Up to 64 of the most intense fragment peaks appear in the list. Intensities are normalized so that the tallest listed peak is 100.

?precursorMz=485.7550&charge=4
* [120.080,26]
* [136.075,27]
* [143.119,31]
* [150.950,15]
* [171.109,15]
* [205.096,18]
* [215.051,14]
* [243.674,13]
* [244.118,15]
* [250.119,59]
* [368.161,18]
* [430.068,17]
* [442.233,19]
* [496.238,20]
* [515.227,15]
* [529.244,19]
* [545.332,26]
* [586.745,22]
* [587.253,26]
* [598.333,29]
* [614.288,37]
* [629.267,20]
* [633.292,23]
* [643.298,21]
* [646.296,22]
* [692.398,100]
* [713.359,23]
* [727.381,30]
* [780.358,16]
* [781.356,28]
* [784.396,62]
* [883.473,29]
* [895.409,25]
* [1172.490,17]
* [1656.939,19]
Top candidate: QQQFNVQALVAVGDHASK
Assignment confidence: 90%
PTMs: none; Explained intensity: 33%; Source protein: Aspartate--tRNA ligase, cytoplasmic (Dars1, P15178); Taxon: Rattus norvegicus; Neutral mass: 1938.991 Da; Order not shown by the fragments: Q1-N5, Q7-L9, G13-D14, H15-K18
Peak labels: 120.080 = imm F | 368.161 = b3-NH3 | 442.233 = y4 | 515.227 = b4-NH3 | 598.333 = y12++ | 614.288 = y6 | 629.267 = b5-NH3 | 646.296 = b5 | 713.359 = y7 | 784.396 = y8 | 883.473 = y9

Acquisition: Sample organism: Rattus norvegicus. Digestion protease: trypsin. The instrument in this experiment was Orbitrap Exploris 480; ions were fragmented by HCD.